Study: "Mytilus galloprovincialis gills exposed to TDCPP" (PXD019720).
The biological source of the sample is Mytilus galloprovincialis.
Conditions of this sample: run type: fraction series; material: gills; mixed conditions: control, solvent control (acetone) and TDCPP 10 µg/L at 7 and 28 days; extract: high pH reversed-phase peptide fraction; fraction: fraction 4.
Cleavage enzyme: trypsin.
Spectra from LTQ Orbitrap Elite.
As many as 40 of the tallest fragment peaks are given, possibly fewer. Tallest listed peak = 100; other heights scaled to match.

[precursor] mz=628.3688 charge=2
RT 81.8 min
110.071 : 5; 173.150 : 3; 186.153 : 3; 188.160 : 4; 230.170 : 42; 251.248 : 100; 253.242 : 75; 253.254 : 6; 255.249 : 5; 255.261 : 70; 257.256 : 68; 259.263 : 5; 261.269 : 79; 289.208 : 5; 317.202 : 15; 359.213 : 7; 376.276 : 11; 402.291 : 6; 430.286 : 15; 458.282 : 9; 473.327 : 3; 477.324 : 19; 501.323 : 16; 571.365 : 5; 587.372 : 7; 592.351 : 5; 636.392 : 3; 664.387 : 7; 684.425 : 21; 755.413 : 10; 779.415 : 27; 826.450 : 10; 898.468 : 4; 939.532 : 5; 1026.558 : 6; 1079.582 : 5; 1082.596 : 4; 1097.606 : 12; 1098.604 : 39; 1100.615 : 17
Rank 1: [TMT6plex]-SLAYDTK[TMT6plex] (confidence 99%)
Modifications: a TMT 6/10/11-plex tag on the N-terminus and a TMT 6/10/11-plex tag on K7
Monoisotopic mass: 1254.7225 Da
Mass error: +0.4 ppm
Bond coverage: 6 of 6
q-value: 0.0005
Source protein: Succinate dehydrogenase (Ubiquinone) flavoprotein subunit (MGAL_10B018239, A0A8B6D2H6)
Taxon: Mytilus galloprovincialis
Precursor neutral mass: 1254.723 Da
Order not shown by the fragments: none
Ion assignments: 230.17 is tag ion, 289.21 is a1, 317.20 is b1, 376.28 is y1, 402.29 is a2, 430.29 is b2, 473.33 is a3, 477.32 is y2, 501.32 is b3, 592.35 is y3, 636.39 is a4, 664.39 is b4, 755.41 is y4, 779.42 is b5, 826.45 is y5, 939.53 is y6